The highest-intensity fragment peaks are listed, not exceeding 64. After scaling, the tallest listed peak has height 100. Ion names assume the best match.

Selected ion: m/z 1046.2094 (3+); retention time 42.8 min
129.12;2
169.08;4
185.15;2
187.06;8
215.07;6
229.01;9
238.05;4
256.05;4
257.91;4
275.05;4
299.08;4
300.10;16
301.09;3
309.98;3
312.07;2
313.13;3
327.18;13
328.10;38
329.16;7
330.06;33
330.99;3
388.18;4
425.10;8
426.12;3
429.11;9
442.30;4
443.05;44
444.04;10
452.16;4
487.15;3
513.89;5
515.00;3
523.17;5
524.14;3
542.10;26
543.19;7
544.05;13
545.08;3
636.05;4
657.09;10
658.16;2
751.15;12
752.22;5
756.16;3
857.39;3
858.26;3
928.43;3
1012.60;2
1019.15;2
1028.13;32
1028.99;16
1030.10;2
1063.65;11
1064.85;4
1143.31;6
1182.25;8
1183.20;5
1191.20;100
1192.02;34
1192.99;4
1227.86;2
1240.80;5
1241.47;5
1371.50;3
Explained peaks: 229.01 [b(2)], 275.05 [y(2)], 300.10 [a(3)], 309.98 [b(3)-H2O], 328.10 [b(3)], 388.18 [y(3)], 425.10 [b(4)-H2O], 426.12 [b(4)-H2O isotope], 429.11 [y(7)++], 443.05 [b(4)], 444.04 [b(4) isotope], 487.15 [y(4)], 542.10 [b(5)], 543.19 [b(5) isotope], 657.09 [b(6)], 658.16 [b(6) isotope], 756.16 [b(7)], 857.39 [y(7)], 928.43 [y(8)], 1028.13 [y(19)++], 1063.65 [y(20)++], 1182.25 [y(23)-H2O++], 1191.20 [y(23)++], 1240.80 [y(24)++]
Best match: (+42.01)-ADVDVDVPSAAPVLDGAMDINTALQEVLKK (99%)
Mods: acetylation on the N-terminus
Chemical formula: C136H226N34O48S
Calculated mass: 3135.6009 Da
Bonds covered: 13 of 29
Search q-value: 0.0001
Residues the ladder does not order: A1-D2, P8-A10, P12-T22, L24-E26

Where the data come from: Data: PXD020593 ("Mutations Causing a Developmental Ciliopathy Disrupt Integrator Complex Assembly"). The study's record names Drosophila melanogaster and Homo sapiens. Nuclear extracts, anti-FLAG agarose immunoprecipitation, S-Trap digestion with trypsin; nanoLC-MS/MS on C18 PepMap column, Orbitrap Fusion, positive mode top-speed DDA with ion-trap CID MS/MS, label free. Sample conditions: strain: S2. Proteolytic enzyme: trypsin. Acquired on Orbitrap Fusion. The fragment scans are low resolution (about ±0.5 m/z).